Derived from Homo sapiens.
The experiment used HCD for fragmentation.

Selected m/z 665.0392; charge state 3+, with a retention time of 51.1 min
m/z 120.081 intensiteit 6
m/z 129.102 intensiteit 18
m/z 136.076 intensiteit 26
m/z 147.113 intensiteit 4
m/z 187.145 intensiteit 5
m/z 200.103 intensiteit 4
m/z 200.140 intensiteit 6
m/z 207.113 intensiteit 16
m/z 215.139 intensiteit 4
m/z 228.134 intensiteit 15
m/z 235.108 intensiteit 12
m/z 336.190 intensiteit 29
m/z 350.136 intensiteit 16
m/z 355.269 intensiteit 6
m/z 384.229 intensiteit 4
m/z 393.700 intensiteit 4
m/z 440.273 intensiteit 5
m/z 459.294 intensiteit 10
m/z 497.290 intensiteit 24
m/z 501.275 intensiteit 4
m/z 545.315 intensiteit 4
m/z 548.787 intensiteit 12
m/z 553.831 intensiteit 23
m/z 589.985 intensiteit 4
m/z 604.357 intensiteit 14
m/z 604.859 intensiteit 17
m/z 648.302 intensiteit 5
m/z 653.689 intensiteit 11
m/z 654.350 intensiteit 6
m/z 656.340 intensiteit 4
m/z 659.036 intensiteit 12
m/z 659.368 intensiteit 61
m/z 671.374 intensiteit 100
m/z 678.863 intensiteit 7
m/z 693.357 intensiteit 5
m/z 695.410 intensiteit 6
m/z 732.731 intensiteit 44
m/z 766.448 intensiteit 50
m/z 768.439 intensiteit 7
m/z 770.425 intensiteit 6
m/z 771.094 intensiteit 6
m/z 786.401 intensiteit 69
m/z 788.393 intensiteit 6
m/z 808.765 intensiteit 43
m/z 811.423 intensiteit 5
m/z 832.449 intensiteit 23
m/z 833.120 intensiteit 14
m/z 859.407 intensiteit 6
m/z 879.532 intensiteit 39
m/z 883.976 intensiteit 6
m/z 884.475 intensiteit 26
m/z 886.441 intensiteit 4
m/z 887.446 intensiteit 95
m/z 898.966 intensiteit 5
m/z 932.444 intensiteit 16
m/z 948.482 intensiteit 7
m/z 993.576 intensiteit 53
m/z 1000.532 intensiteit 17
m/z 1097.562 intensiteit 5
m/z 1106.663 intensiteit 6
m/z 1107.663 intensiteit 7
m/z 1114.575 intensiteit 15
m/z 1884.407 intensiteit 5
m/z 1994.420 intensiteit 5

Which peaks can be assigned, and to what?
147.113 y1 +K
459.294 y5
671.374 y7 +PD
336.190 y7++
786.401 y8 +D
393.700 y8++
887.446 y9 +T
1000.532 y10 +L
1114.575 y11 +N
355.269 b3 +KLL
695.410 b7
766.448 b8 +A
879.532 b9 +I
440.273 b9++
993.576 b10 +N
497.290 b10++
1106.663 b11 +L
553.831 b11++
604.357 b12++ +T
129.102 y1-H2O
200.140 y2-H2O
654.350 y7-NH3
548.787 y11-H2O++
545.315 b11-NH3++
659.036 parent-H2O+++
659.368 parent-NH3+++
187.145 internal LT-CO
215.139 internal LT
228.134 internal IN
604.859 b12++ isotope
1107.663 b11 isotope

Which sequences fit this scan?
  KLLGPDAAINLTDPDGALAK, probability 0.99

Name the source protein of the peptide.
Dynactin subunit 2 (DCTN2, Q13561), residues 156 to 175.

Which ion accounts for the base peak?
Identity of m/z 671.374: y7 - the last 7 residues (PDGALAK), charge 1+.

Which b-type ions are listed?
b3, b7, b8, b9, b10, b11 and b12.

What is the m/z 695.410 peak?
Ion b7 is the peak at m/z 695.410: the first 7 residues (KLLGPDA), charge 1+.